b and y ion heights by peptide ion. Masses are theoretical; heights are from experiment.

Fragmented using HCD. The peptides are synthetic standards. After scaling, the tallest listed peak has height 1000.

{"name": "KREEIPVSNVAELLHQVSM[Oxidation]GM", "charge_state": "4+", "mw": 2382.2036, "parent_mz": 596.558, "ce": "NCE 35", "peak_mz": [150.058,207.080,272.148,285.203,328.690,354.115,377.216,384.884,408.563,426.751,441.147,470.267,527.288,543.289,572.653,576.822,612.341,615.339,648.362,656.373,676.862,677.372,733.404,753.425,789.946,805.333,852.494,858.476,918.417,922.505,939.526,972.039,1015.555,1031.501,1053.569,1152.637,1231.581], "int": [1000,810,30,20,160,120,390,10,20,420,90,160,630,180,50,650,180,250,50,420,170,180,80,10,40,20,110,80,10,120,40,70,60,10,70,10,10], "assignment": ["y(1)","y(2)","b(4)^2","b(2)","b(5)^2","y(3)","b(6)^2","b(10)^3","b(11)^3","b(7)^2","y(4)","b(8)^2","b(9)^2","b(4)","b(15)^3","b(10)^2","b(11)^2","b(16)^3","b(17)^3","b(5)","b(12)^2","b(18)^3","b(13)^2","b(6)","b(14)^2","y(7)","b(7)","b(15)^2","y(8)","b(16)^2","b(8)","b(17)^2","b(18)^2","y(9)","b(9)","b(10)","y(11)"]}

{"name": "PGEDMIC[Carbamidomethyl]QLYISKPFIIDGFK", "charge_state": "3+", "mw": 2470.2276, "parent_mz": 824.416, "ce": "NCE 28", "peak_mz": [147.113,155.081,284.124,294.181,351.203,399.151,466.230,468.763,530.192,532.811,576.327,579.314,632.869,643.276,692.398,714.400,770.942,803.306,834.972,839.466,914.987,931.365,936.519,971.529,1037.049,1044.449,1061.023,1064.614,1094.563,1151.646,1159.084,1187.595,1207.512,1264.730,1320.596,1407.628,1427.793], "int": [130,120,220,30,290,310,80,100,160,60,80,70,60,220,30,100,30,30,20,30,340,160,1000,280,200,240,60,90,170,310,110,270,180,150,90,20,90], "assignment": ["y(1)","b(2)","b(3)","y(2)","y(3)","b(4)","y(4)","y(8)^2","b(5)","y(9)^2","y(10)^2","y(5)","y(11)^2","b(6)","y(6)","y(12)^2","y(13)^2","b(7)","y(14)^2","y(7)","y(15)^2","b(8)","y(8)","y(16)^2","y(17)^2","b(9)","b(18)^2","y(9)","y(18)^2","y(10)","y(19)^2","y(20)^2","b(10)","y(11)","b(11)","b(12)","y(12)"]}

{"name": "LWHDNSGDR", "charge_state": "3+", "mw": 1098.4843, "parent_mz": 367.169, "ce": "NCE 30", "peak_mz": [175.119,219.118,290.146,347.167,400.668,434.199,437.230,493.707,548.242,552.257,663.269,800.328], "int": [780,20,80,450,1000,340,30,210,470,50,890,230], "assignment": ["y(1)","b(3)^2","y(2)","y(3)","y(7)^2","y(4)","b(3)","y(8)^2","y(5)","b(4)","y(6)","y(7)"]}

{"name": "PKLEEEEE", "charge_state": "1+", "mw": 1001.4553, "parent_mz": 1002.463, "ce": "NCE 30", "peak_mz": [148.060,226.155,277.103,339.239,468.282,597.324,664.231,726.367,777.315,855.409,905.410], "int": [170,990,120,790,650,640,100,990,160,1000,380], "assignment": ["y(1)","b(2)","y(2)","b(3)","b(4)","b(5)","y(5)","b(6)","y(6)","b(7)","y(7)"]}

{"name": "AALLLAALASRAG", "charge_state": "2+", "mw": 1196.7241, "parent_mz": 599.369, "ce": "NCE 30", "peak_mz": [143.081,147.076,256.166,303.178,369.250,390.210,461.247,482.334,553.371,574.331,624.408,645.368,716.405,737.492,808.529,829.489,942.573,1051.662,1055.657], "int": [60,30,740,100,550,230,440,210,160,380,150,590,1000,40,30,640,170,40,30], "assignment": ["b(2)","y(2)","b(3)","y(3)","b(4)","y(4)","y(5)","b(5)","b(6)","y(6)","b(7)","y(7)","y(8)","b(8)","b(9)","y(9)","y(10)","b(11)","y(11)"]}

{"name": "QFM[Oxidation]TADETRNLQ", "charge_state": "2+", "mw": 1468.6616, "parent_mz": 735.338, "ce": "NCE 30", "peak_mz": [147.076,260.160,276.134,374.203,423.170,530.305,605.761,631.352,760.395,875.422,946.459,1047.506,1194.542,1323.600], "int": [593,130,278,37,148,167,37,407,426,1000,704,963,500,56], "assignment": ["y(1)","y(2)","b(2)","y(3)","b(3)","y(4)","b(10)^2","y(5)","y(6)","y(7)","y(8)","y(9)","y(10)","b(11)"]}

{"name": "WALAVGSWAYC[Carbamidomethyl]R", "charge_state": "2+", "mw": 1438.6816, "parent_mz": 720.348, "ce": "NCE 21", "peak_mz": [175.119,258.124,335.150,371.208,442.245,498.213,499.729,541.313,569.250,591.790,598.335,627.308,685.367,755.329,842.361,871.446,899.383,942.483,998.451,1069.488,1105.547,1182.572,1253.609], "int": [20,300,60,240,270,100,20,350,120,200,60,10,40,120,160,40,1000,40,410,290,20,200,30], "assignment": ["y(1)","b(2)","y(2)","b(3)","b(4)","y(3)","y(8)^2","b(5)","y(4)","y(10)^2","b(6)","y(11)^2","b(7)","y(5)","y(6)","b(8)","y(7)","b(9)","y(8)","y(9)","b(10)","y(10)","y(11)"]}

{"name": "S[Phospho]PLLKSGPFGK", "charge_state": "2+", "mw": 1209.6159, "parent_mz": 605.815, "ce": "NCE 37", "peak_mz": [147.113,204.134,265.058,351.203,360.706,378.142,417.248,448.255,473.790,505.277,522.316,592.309,720.404,833.488,946.572,1043.625], "int": [110,290,20,50,20,180,20,170,50,230,220,570,430,1000,160,10], "assignment": ["y(1)","y(2)","b(2)","y(3)","y(7)^2","b(3)","y(8)^2","y(4)","y(9)^2","y(5)","y(10)^2","y(6)","y(7)","y(8)","y(9)","y(10)"]}

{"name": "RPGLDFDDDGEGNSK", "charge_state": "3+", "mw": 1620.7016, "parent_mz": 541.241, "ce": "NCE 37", "peak_mz": [147.113,234.145,254.161,270.150,311.183,343.685,348.188,401.198,405.209,424.267,534.252,539.294,591.273,686.362,706.300,801.389,821.327,916.416,936.354,1031.443,1088.464], "int": [60,140,130,20,90,20,50,20,320,190,80,1000,300,140,150,150,100,70,50,20,20], "assignment": ["y(1)","y(2)","b(2)","b(5)^2","b(3)","b(6)^2","y(3)","b(7)^2","y(4)","b(4)","y(5)","b(5)","y(6)","b(6)","y(7)","b(7)","y(8)","b(8)","y(9)","b(9)","b(10)"]}

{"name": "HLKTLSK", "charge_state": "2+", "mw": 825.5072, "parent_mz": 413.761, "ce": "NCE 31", "peak_mz": [147.113,234.145,251.150,297.192,340.708,347.229,379.245,448.277,480.293,576.372,593.377,680.409,689.456], "int": [620,480,1000,50,40,180,110,350,100,740,140,160,560], "assignment": ["y(1)","y(2)","b(2)","b(5)^2","b(6)^2","y(3)","b(3)","y(4)","b(4)","y(5)","b(5)","b(6)","y(6)"]}

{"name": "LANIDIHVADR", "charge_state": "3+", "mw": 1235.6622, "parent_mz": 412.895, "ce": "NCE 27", "peak_mz": [175.119,181.095,185.128,290.146,299.159,355.701,361.183,413.214,460.251,469.756,526.778,527.282,562.296,597.310,710.394,825.421,938.505], "int": [260,40,430,50,480,440,380,570,630,500,880,530,980,850,330,1000,120], "assignment": ["y(1)","y(3)^2","b(2)","y(2)","y(5)^2","y(6)^2","y(3)","y(7)^2","y(4)","y(8)^2","y(9)^2","b(5)","y(10)^2","y(5)","y(6)","y(7)","y(8)"]}

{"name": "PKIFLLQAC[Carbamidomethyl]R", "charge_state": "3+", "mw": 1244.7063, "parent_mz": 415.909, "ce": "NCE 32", "peak_mz": [168.078,175.119,203.597,226.155,300.199,335.150,339.239,406.187,486.307,534.245,599.392,647.329,712.476,760.413,907.482], "int": [10,330,20,160,20,190,150,730,160,1000,260,230,40,30,20], "assignment": ["y(2)^2","y(1)","y(3)^2","b(2)","b(5)^2","y(2)","b(3)","y(3)","b(4)","y(4)","b(5)","y(5)","b(6)","y(6)","y(7)"]}